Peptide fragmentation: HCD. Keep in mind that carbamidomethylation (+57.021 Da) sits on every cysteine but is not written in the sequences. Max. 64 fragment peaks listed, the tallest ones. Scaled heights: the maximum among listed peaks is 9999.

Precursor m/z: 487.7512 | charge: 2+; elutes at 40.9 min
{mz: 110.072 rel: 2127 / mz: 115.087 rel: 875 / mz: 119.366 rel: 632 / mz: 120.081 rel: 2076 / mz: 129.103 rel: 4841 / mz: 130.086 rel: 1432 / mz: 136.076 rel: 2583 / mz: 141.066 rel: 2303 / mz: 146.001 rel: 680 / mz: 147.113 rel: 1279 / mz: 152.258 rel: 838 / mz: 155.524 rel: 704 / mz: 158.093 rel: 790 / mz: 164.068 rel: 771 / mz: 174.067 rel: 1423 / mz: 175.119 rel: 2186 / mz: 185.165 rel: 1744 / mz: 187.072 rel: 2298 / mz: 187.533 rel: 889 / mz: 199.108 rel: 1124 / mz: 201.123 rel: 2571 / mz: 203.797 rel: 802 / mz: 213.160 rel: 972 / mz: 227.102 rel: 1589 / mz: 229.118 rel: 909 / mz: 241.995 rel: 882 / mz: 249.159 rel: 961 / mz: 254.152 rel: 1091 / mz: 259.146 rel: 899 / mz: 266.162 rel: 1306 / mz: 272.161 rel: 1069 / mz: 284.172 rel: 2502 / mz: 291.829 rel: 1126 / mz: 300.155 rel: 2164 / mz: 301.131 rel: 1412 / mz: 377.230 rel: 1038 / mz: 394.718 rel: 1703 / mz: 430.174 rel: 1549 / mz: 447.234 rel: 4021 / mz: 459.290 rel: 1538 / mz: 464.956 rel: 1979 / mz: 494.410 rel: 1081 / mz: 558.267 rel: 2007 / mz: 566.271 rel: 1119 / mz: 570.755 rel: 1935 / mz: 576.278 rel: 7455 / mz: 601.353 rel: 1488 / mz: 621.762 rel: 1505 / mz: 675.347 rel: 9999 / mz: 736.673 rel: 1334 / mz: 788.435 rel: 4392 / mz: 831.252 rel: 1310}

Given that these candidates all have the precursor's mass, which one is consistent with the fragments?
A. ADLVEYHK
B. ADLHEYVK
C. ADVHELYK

Answer: A (ADLVEYHK). Looking at matched b and y ions, we get 9 for A, 6 for B and 4 for C.

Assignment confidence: 0.99
Peak labels: H immonium (110.072), y1-H2O (129.103), y1-NH3 (130.086), Y immonium (136.076), y1 (147.113), int(LV-CO) (185.165), b2 (187.072), int(DL-CO) (201.123), int(LV) (213.160), int(DL) (229.118), y2-H2O (266.162), a3 (272.161), y2 (284.172), b3 (300.155), int(YH) (301.131), y6(2+) (394.718), int(EYH) (430.174), y3 (447.234), y4-H2O (558.267), y4 (576.278), y5 (675.347), y6 (788.435)